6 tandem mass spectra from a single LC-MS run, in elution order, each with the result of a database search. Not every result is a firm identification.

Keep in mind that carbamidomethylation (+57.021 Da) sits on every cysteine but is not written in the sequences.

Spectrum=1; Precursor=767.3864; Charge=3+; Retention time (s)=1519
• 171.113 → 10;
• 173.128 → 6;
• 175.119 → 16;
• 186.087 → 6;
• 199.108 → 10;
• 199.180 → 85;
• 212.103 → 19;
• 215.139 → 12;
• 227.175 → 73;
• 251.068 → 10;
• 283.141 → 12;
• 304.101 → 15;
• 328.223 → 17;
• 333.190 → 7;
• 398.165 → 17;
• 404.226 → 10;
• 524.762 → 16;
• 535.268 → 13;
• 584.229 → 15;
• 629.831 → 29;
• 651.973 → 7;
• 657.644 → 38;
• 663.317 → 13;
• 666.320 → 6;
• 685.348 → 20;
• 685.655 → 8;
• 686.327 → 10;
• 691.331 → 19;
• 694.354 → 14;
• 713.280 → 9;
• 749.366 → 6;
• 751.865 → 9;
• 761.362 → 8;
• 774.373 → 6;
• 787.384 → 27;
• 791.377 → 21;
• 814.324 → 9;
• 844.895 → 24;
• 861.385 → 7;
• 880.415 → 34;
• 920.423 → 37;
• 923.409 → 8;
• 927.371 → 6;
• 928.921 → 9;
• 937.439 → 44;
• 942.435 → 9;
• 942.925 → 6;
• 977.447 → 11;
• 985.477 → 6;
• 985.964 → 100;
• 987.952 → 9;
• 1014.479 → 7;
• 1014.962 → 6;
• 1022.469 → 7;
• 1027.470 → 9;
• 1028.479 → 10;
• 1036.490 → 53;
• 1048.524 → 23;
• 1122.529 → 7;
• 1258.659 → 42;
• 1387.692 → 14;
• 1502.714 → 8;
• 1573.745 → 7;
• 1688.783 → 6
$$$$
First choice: LITPNADADEPIKEQQMAASR picked at isotope +2
Conf.: almost certain
Close rivals: nothing close
PTMs: none
Formula: C96H160N28O35S
Bonds covered: 17 of 20
Fragment annotation: 175.119 = y1, 333.190 = y3, 404.226 = y4, 535.268 = y5, 663.317 = y6, 791.377 = y7, 920.423 = y8, 1048.524 = y9, 524.762 = y9(2+), 1258.659 = y11, 629.831 = y11(2+), 1387.692 = y12, 694.354 = y12(2+), 1502.714 = y13, 751.865 = y13(2+), 1573.745 = y14, 787.384 = y14(2+), 1688.783 = y15, 844.895 = y15(2+), 880.415 = y16(2+), 937.439 = y17(2+), 985.964 = y18(2+), 657.644 = y18(3+), 1036.490 = y19(2+), 691.331 = y19(3+), 227.175 = b2, 328.223 = b3, 685.348 = y12-H2O(2+), 928.921 = y17-NH3(2+), 977.447 = y18-NH3(2+), 1027.470 = y19-H2O(2+), 1022.469 = b10-H2O, 199.180 = a2, 171.113 = internal TP-CO, 186.087 = internal NA, 199.108 = internal TP, 212.103 = internal PN, 215.139 = internal IT, 283.141 = internal PNA, 398.165 = internal PNAD, 584.229 = internal PNADAD

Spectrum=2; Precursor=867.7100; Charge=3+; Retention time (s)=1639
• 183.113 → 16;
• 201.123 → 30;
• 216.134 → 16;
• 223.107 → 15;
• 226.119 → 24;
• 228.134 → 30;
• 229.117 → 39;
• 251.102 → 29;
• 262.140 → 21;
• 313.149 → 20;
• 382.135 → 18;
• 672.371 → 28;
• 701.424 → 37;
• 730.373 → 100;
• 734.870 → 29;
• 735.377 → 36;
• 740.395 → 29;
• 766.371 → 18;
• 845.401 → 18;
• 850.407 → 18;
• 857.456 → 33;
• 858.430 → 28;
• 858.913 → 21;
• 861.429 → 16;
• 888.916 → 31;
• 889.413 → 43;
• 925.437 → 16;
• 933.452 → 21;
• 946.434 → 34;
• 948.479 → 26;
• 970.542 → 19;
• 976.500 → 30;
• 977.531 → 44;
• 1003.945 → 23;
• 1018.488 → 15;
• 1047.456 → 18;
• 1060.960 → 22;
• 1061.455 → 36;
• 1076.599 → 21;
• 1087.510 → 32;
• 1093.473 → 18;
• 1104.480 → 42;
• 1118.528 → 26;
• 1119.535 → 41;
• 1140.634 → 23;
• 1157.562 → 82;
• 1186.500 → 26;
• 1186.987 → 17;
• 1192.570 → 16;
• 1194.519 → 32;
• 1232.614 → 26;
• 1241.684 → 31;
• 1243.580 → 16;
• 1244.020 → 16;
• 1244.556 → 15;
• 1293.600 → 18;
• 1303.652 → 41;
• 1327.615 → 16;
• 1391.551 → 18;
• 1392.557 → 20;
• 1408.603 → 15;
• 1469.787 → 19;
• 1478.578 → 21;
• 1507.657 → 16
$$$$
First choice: LDYSN[Deamidated]DDSSFQYYRDPGSNIDK picked at isotope +1
Conf.: about even
Close rivals: LDYSNDDSSFQYYRDPGSNIDK picked at isotope +2 (about even)
The extra dalton could be deamidation or an isotope peak.
Fragment annotation (top candidate): 262.140 = y2, 730.373 = y7, 845.401 = y8, 1327.615 = y11, 888.916 = y15(2+), 946.434 = y16(2+), 1003.945 = y17(2+), 1061.455 = y18(2+), 1186.500 = y20(2+), 1244.020 = y21(2+), 229.117 = b2, 201.123 = a2, 889.413 = y15(2+) M+1

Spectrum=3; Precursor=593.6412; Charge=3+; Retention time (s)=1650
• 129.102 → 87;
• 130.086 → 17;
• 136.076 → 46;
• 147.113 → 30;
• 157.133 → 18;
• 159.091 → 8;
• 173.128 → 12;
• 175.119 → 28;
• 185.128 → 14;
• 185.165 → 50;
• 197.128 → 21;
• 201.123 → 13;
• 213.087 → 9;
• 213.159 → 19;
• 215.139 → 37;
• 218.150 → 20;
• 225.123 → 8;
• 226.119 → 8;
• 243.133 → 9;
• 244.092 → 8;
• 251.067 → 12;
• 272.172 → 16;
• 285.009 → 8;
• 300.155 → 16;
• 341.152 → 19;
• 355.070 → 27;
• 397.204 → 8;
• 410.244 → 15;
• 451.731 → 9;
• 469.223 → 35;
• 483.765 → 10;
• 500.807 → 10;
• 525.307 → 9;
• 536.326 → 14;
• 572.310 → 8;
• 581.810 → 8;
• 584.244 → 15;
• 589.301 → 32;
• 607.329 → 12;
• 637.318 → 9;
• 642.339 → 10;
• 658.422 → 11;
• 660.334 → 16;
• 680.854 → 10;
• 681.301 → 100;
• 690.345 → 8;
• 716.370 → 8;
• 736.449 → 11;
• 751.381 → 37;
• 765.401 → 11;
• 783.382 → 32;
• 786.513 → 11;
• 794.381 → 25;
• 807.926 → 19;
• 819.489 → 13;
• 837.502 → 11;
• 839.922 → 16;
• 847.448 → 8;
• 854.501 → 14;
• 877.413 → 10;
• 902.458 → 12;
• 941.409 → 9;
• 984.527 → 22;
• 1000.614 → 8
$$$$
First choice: VLARPQATM[Oxidation]LPDMYR picked at isotope +1
Conf.: almost certain
Close rivals: nothing close
PTMs: oxidation on M9
Formula: C77H128N22O22S2
Bonds covered: 9 of 14
Fragment annotation: 175.119 = y1, 469.223 = y3, 584.244 = y4, 681.301 = y5, 341.152 = y5(2+), 794.381 = y6, 941.409 = y7, 783.382 = y13(2+), 839.922 = y14(2+), 213.159 = b2, 736.449 = b7, 837.502 = b8, 984.527 = b9, 751.381 = y13-CH4SO(2+), 807.926 = y14-CH4SO(2+), 819.489 = b8-H2O, 410.244 = b8-H2O(2+), 483.765 = b9-H2O(2+), 185.165 = a2, 157.133 = internal LA-CO, 185.128 = internal LA, 213.087 = internal PD, 226.119 = internal PQ, 136.076 = imm. Y

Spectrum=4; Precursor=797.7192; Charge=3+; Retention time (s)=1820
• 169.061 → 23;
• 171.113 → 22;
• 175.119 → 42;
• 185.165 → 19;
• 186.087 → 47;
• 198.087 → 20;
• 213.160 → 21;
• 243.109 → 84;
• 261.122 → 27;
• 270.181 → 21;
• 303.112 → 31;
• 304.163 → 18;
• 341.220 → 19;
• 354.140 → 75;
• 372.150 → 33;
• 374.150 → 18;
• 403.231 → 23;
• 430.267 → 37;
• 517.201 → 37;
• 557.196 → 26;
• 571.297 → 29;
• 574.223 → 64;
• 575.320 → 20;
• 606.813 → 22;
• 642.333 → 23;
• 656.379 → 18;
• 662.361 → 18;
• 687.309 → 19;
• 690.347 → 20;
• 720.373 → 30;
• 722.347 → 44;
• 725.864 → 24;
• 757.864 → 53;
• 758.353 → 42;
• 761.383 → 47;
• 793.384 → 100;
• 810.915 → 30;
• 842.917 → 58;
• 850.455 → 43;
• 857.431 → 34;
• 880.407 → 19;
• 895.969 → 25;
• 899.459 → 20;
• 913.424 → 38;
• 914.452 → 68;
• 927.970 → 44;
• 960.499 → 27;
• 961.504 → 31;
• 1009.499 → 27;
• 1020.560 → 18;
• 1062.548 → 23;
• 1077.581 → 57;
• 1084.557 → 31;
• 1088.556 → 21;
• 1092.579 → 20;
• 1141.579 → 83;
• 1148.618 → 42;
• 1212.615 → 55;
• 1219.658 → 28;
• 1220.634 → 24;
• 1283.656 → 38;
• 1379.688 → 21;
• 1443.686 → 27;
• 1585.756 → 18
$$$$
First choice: EGGQYGLVAACAAGGLGHAM[Oxidation]VVER picked at isotope +2
Conf.: almost certain
Close rivals: nothing close
PTMs: oxidation on M20
Formula: C100H161N31O33S2
Bonds covered: 17 of 23
Fragment annotation: 175.119 = y1, 304.163 = y2, 403.231 = y3, 720.373 = y6, 857.431 = y7, 914.452 = y8, 1084.557 = y10, 1141.579 = y11, 571.297 = y11(2+), 1212.615 = y12, 606.813 = y12(2+), 1283.656 = y13, 642.333 = y13(2+), 1443.686 = y14, 722.347 = y14(2+), 757.864 = y15(2+), 1585.756 = y16, 793.384 = y16(2+), 842.917 = y17(2+), 899.459 = y18(2+), 927.970 = y19(2+), 1009.499 = y20(2+), 372.150 = b4, 850.455 = y8-CH4SO, 1020.560 = y10-CH4SO, 1077.581 = y11-CH4SO, 1148.618 = y12-CH4SO, 1219.658 = y13-CH4SO, 1379.688 = y14-CH4SO, 690.347 = y14-CH4SO(2+), 725.864 = y15-CH4SO(2+), 761.383 = y16-CH4SO(2+), 810.915 = y17-CH4SO(2+), 895.969 = y19-CH4SO(2+), 169.061 = b2-H2O, 354.140 = b4-H2O, 517.201 = b5-H2O, 574.223 = b6-H2O, 687.309 = b7-H2O, 171.113 = internal GL, 185.165 = internal LV-CO, 186.087 = internal GQ, 213.160 = internal LV, 243.109 = internal GGQ, 270.181 = internal GLV, 303.112 = internal AAC, 341.220 = internal GLVA, 374.150 = internal AACA

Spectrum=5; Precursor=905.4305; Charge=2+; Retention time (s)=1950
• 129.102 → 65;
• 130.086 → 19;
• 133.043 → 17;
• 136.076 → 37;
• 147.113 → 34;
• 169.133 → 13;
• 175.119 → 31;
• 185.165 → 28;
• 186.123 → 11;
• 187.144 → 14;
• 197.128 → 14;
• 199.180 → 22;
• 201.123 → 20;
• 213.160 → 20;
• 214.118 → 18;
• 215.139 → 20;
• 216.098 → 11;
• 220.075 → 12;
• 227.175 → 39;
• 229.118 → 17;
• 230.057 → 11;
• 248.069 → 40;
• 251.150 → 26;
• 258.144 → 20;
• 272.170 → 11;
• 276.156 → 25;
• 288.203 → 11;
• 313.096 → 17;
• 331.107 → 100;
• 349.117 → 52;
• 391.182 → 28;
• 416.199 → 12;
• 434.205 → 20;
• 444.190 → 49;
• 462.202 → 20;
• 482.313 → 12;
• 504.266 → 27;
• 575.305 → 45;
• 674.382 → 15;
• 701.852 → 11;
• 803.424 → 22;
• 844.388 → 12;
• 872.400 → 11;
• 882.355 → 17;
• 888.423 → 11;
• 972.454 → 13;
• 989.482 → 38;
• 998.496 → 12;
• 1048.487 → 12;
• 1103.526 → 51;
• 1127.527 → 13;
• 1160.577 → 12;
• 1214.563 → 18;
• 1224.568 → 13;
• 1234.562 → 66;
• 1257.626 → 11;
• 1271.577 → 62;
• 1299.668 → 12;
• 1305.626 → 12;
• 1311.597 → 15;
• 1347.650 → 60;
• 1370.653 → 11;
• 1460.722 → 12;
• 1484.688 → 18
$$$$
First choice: CSTILMNGEEVALDEK picked at isotope +1
Conf.: almost certain
Close rivals: nothing close
PTMs: only the fixed ones
Formula: C74H125N19O29S2
Bonds covered: 12 of 15
Fragment annotation: 147.113 = y1, 276.156 = y2, 391.182 = y3, 504.266 = y4, 575.305 = y5, 674.382 = y6, 803.424 = y7, 989.482 = y9, 1103.526 = y10, 1347.650 = y12, 1460.722 = y13, 248.069 = b2, 349.117 = b3, 462.202 = b4, 1234.562 = b11, 129.102 = y1-H2O, 130.086 = y1-NH3, 258.144 = y2-H2O, 972.454 = y9-NH3, 230.057 = b2-H2O, 331.107 = b3-H2O, 444.190 = b4-H2O, 133.043 = a1, 220.075 = a2, 434.205 = a4, 187.144 = internal TI-CO, 197.128 = internal TI-H2O, 199.180 = internal IL-CO, 201.123 = internal EV-CO, 215.139 = internal TI, 227.175 = internal IL, 229.118 = internal EV, 416.199 = internal LMNG

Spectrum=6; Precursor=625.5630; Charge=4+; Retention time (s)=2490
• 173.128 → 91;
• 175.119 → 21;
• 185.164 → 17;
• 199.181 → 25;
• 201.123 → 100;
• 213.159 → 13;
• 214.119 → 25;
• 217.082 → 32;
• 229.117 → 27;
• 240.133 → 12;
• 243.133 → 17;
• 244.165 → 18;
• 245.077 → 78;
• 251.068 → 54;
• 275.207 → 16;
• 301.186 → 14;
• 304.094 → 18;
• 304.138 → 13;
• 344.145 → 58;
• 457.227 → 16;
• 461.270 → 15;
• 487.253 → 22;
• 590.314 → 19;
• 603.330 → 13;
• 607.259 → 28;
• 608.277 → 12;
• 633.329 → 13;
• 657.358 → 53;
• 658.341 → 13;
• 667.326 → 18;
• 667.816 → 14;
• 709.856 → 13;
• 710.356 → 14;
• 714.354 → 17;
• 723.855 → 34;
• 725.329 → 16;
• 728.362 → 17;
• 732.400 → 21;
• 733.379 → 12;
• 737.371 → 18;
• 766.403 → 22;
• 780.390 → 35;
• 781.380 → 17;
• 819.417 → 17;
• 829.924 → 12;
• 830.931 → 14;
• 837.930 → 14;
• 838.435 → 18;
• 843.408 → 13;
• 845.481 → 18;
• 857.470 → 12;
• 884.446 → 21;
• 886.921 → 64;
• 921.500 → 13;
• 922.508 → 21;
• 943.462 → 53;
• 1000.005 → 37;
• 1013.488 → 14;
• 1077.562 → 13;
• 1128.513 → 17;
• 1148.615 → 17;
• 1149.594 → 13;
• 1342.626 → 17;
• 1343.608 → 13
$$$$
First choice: GVDEVLLSSQKDVDEFFEGEKK picked at isotope +1
Conf.: almost certain
Close rivals: nothing close
PTMs: none
Formula: C110H172N26O40
Bonds covered: 13 of 21
Fragment annotation: 275.207 = y2, 461.270 = y4, 590.314 = y5, 737.371 = y6, 884.446 = y7, 1013.488 = y8, 1128.513 = y9, 1342.626 = y11, 843.408 = y14(2+), 886.921 = y15(2+), 943.462 = y16(2+), 1000.005 = y17(2+), 781.380 = y20(3+), 344.145 = internal VDE, 457.227 = internal DEVL

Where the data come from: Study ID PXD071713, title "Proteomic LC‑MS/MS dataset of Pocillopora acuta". Derived from Pocillopora acuta. Recorded for this sample: material: whole larvae (pool of 10); time: stage 4 settler. Digest: trypsin. The fragmentation method was HCD, and the measurements were made on Q Exactive HF.